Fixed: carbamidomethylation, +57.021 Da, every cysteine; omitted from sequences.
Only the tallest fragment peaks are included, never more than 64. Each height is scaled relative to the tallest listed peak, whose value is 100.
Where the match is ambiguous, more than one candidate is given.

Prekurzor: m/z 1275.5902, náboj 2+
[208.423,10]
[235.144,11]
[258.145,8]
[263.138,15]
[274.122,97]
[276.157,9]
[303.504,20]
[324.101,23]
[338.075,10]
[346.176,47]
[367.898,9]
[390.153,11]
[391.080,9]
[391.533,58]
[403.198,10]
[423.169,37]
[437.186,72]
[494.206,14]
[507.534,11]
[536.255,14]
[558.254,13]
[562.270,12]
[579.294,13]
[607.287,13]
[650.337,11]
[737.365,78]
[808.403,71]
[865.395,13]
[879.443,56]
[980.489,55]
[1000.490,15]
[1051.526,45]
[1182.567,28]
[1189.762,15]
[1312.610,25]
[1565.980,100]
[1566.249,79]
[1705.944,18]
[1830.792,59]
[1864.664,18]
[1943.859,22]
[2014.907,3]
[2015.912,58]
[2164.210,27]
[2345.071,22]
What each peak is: 276.157 -> y_2, 650.337 -> y_6, 737.365 -> y_7, 808.403 -> y_8, 879.443 -> y_9, 980.489 -> y_10, 1051.526 -> y_11, 1182.567 -> y_12, 1830.792 -> y_17, 1943.859 -> y_18, 2014.907 -> y_19, 274.122 -> b_2, 437.186 -> b_3, 536.255 -> b_4, 607.287 -> b_5, 258.145 -> y_2-H2O, 579.294 -> a_5, 235.144 -> YV-CO internal, 263.138 -> YV internal, 324.101 -> CY internal, 423.169 -> CYV internal, 494.206 -> CYVA internal
Hits: {"LCYVALDFEQEMATAASSSSLEK": "99%"}
Calculated monoisotopic mass: 2549.1666 Da
Error: -0.3 ppm
Explained intensity: 55%
Backbone bonds with an ion: 13 of 22
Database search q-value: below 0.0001
Protein match: Actin-2 (P53471)
Species: Schistosoma mansoni
Precursor neutral mass: 2549.166 Da
Order taken from the database: L1-C2, D7-E11, S18-L21, E22-K23

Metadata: The sample was taken from Schistosoma mansoni. The sample: material: esophageal fragment; time: adult, 45 days after mouse infection. Proteolysis was carried out with trypsin.